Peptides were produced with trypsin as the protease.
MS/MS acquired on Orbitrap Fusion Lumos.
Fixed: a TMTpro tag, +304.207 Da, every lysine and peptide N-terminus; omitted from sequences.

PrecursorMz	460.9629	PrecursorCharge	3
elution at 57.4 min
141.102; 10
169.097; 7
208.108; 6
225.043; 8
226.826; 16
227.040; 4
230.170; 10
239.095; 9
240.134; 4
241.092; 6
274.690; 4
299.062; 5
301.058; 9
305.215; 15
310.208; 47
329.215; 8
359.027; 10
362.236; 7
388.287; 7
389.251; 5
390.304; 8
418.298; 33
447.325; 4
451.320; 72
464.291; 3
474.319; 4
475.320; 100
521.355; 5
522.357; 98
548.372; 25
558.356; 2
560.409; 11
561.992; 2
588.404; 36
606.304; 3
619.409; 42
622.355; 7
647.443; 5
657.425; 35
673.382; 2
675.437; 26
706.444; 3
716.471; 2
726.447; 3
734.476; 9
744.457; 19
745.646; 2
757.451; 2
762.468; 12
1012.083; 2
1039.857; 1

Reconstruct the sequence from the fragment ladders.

The neutral mass is 1379.867 Da for the 3+ precursor at m/z 460.9629.

Reading the y ions from the C-terminus, with water plus a proton (19.018) as the start:
y1 451.320: +432.302 = K(+304.21)
y2 522.357: +71.037 = A
y3 619.409: +97.052 = P
y4 706.444: +87.035 = S
Between the last y ion and the whole peptide (MH+): 674.43 = a stretch that the mass alone does not identify

Here is the b series, read from the N-terminus and starting from a proton (1.007):
b1 418.298: +417.291 = L/I with the terminal +304.21
b2 475.320: +57.022 = G
b3 588.404: +113.084 = L/I
b4 675.437: +87.033 = S
b5 762.468: +87.031 = S
Delta mass, final b ion to full peptide (MH+ minus water): 600.40 = a stretch that the mass alone does not identify

The matched peptide is IGLSSPAK, calculated mass 1379.863 Da. The masses do not tell L from I, so that choice is not read from the ladders.

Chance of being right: 0.99
Peak labels:
* 141.102 = internal-PA-CO
* 169.097 = internal-PA
* 305.215 = tag ion
* 310.208 = y3²⁺
* 390.304 = a1
* 418.298 = b1
* 447.325 = a2
* 451.320 = y1
* 475.320 = b2
* 522.357 = y2
* 560.409 = a3
* 588.404 = b3
* 619.409 = y3
* 647.443 = a4
* 657.425 = b4-H2O
* 675.437 = b4
* 706.444 = y4
* 734.476 = a5
* 744.457 = b5-H2O
* 762.468 = b5